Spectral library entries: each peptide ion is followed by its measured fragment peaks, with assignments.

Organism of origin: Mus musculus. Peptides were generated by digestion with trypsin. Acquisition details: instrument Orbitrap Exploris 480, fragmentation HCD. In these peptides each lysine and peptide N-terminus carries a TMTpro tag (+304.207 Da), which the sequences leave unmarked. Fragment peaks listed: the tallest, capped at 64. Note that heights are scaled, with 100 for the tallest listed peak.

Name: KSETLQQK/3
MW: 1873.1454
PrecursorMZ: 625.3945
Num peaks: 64
175.120 12
179.171 10
230.172 67
232.178 15
233.182 30
305.216 34 intact tag
388.291 12
451.323 65 y1
477.302 20 b3 2+
488.763 10
513.829 11
527.826 28 b4 2+
562.355 16 y2-NH3
570.371 15
579.382 41 y2
584.370 20 b5 2+
609.232 47
648.399 25 b6 2+
648.901 29 b6 2+ isotope
690.415 11 y3-NH3
691.419 13
707.441 34 y3
712.930 12
713.426 13
785.982 18
820.525 18 y4
822.000 15
823.503 15
849.509 12
851.016 17
857.024 25
857.521 77
858.019 100
860.025 86
921.576 13 y5
922.578 16
1008.597 10
1011.612 10
1013.613 10
1054.646 13 b4
1135.655 10
1137.653 21 y7
1138.656 31
1141.671 11
1167.734 11 b5
1263.716 12
1295.791 10 b6
1296.792 11 b6 isotope
1414.838 10
1482.856 10
1489.880 11
1535.876 13
1536.870 17
1544.902 10
1546.903 11
1547.908 12
1551.905 18
1552.897 49
1554.891 49
1560.913 44
1562.921 35
1563.929 37
1564.933 46
1566.929 51
Assignment confidence: very high

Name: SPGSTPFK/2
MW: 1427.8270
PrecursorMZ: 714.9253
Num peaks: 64
155.082 4 internal-PG
173.151 3
175.120 4
179.171 4
230.172 21
232.179 5
233.182 8
242.115 3 internal-PGS
248.196 4
283.035 5
305.216 21 intact tag
325.153 4
343.163 3 internal-PGST
348.227 3
362.238 3
364.253 18 a1
374.239 5
388.290 5
392.249 82 b1
417.109 3
451.323 33 y1
534.308 4
535.310 6
538.318 4
538.357 5
539.323 5
546.324 7 b3
598.392 7 y2
602.424 9
605.361 5 a4
615.350 4 b4-H2O
633.357 19 b4
690.378 4
695.446 100 y3
705.921 3 p-H2O 2+
706.411 10 p-NH3 2+
733.393 5
734.405 35 b5
796.495 15 y4
805.429 3
876.466 6
877.466 8
880.479 5
881.479 7
882.483 10
883.482 10
883.529 5 y5
940.549 6 y6
950.533 4 a7
978.527 8 b7
993.575 3
1019.594 4 y7-H2O
1037.602 64 y7
1046.579 3
1048.501 3
1124.632 11
1199.682 5
1256.710 3
1266.712 4
1267.708 22
1268.708 31
1271.716 19
1272.721 23
1273.725 33
Assignment confidence: very high

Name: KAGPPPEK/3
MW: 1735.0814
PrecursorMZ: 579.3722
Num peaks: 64
136.077 38
155.083 7
159.093 69
170.061 10
175.120 22
186.114 11
187.088 8
230.172 33
232.179 13
233.182 17
284.105 7
288.205 11
305.216 24 intact tag
355.266 17
369.264 12 b1 2+
387.741 20 y4 2+
388.290 17
389.199 8
399.133 8
404.783 8 b2 2+
407.244 12
413.157 16
433.294 100 b3 2+
436.267 7 y5 2+
441.152 22
443.261 19
451.323 50 y1
467.823 17
481.822 17 b4 2+
516.352 12
540.282 9
561.270 13
561.371 10
562.357 17 y2-H2O
653.439 8
668.352 11
677.420 54 y3
709.458 8
710.461 10
737.522 10 b1
742.414 13
774.473 64 y4
782.396 13
787.494 10
787.989 27
788.487 38
790.993 47
811.305 11
865.581 26 b3
871.526 42 y5
928.549 22 y6
945.459 15
999.587 14 y7
1352.815 8
1411.840 11
1413.828 21
1415.827 24
1417.829 17
1419.845 11
1421.846 13
1422.852 14
1423.852 15
1425.861 24
1427.860 30
Assignment confidence: very high

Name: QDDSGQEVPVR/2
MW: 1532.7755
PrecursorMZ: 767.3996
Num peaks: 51
123.696 6
140.743 8
146.374 6
175.120 26 y1
187.821 7
191.076 7
202.254 6
211.134 6
230.172 13
242.729 7
305.216 9 intact tag
354.216 16 y3-NH3
371.243 17 y3
373.371 8
378.742 7
433.277 10 b1
451.322 10
468.096 7
470.312 21 y4
527.251 7
548.305 12 b2
548.376 8
602.328 7
620.339 10
621.343 14
667.891 6
704.376 7
727.654 7
744.887 8
750.362 9 b4
751.387 25
758.895 10
833.661 7
871.469 20 y8
872.470 36
986.494 16 y9
987.501 24
1064.491 12 b7
1065.493 16
1102.527 10
1116.559 8
1145.488 8
1164.564 12
1230.584 7
1356.635 21
1362.656 9
1372.659 19
1373.660 100
1378.671 31
1379.674 46
1401.119 7
Assignment confidence: very high

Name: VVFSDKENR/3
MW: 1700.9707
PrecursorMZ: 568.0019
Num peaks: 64
120.082 43 imm F
123.118 16
136.077 21
156.078 36
158.094 11 y1-NH3
175.120 73 y1
230.172 35
233.182 13
235.121 15
246.136 50
253.132 25
272.138 20 y2-NH3
289.164 58 y2
305.216 56 intact tag
388.290 38
404.285 45 b1
411.149 12
425.760 33 y4 2+
451.323 37
469.804 17
476.282 12
503.355 43 b2
527.336 12
546.678 34
553.867 19
562.355 12
619.378 17
649.859 18 y8 2+
650.425 17 b3
690.375 12
694.389 11
695.393 14
707.421 14 b7 2+
735.346 21
738.450 12
738.945 24
765.430 14
770.434 16
770.933 60
771.932 62
773.436 82
773.939 85
774.439 100
848.433 12
852.485 25 b5
1052.576 18 y6
1199.641 36 y7
1298.708 24 y8
1299.711 27 y8 isotope
1318.711 11
1363.694 11
1371.718 18
1374.733 19
1376.730 12
1377.726 20
1379.717 37
1381.714 45
1383.718 27
1385.739 24
1387.739 45
1389.746 62
1391.754 71
1393.753 53
1419.741 16
Assignment confidence: very high